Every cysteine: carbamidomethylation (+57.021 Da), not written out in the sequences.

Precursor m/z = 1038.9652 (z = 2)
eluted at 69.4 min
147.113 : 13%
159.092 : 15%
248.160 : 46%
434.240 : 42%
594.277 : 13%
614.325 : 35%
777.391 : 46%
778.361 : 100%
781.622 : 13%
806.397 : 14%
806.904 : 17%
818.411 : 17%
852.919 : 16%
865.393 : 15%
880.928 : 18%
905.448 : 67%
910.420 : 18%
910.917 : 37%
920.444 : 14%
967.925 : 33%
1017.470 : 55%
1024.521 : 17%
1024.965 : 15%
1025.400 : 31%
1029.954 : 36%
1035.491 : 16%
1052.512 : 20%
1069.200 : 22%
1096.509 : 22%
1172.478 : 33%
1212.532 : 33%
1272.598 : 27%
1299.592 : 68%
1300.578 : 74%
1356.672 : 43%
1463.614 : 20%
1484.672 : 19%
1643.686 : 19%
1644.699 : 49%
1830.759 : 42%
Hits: {"(carb)-VDRTVYQFCSPSCWTK": "99%"}
Modified residues: carbamylation on the N-terminus; Mass error: -1.7 ppm; Share of listed intensity explained: 62%; Protein match: Zinc finger MYM-type protein 3 (ZMYM3, Q14202); Organism: Homo sapiens; Order not shown by the fragments: R3-V5, P11-S12
Annotation:
- 147.113: y1
- 248.160: y2
- 434.240: y3
- 594.277: y4
- 778.361: y6
- 865.393: y7
- 1025.400: y8
- 1172.478: y9
- 1463.614: y11
- 910.420: y14^2
- 967.925: y15^2
- 614.325: b5
- 777.391: b6
- 905.448: b7
- 1052.512: b8
- 1212.532: b9
- 1299.592: b10
- 1643.686: b13
- 1035.491: b8-17
- 1024.521: a8
- 1029.954: p-18^2
- 159.092: imm(W)
- 910.917: y14^2 isotope

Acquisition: Species sampled: Homo sapiens. Conditions of this sample: strain: U2OS; treatment: untreated; time: 0 h; extract: His10-SUMO-2 conjugate purification (denaturing). For digestion, trypsin was used. Peptides were fragmented with HCD.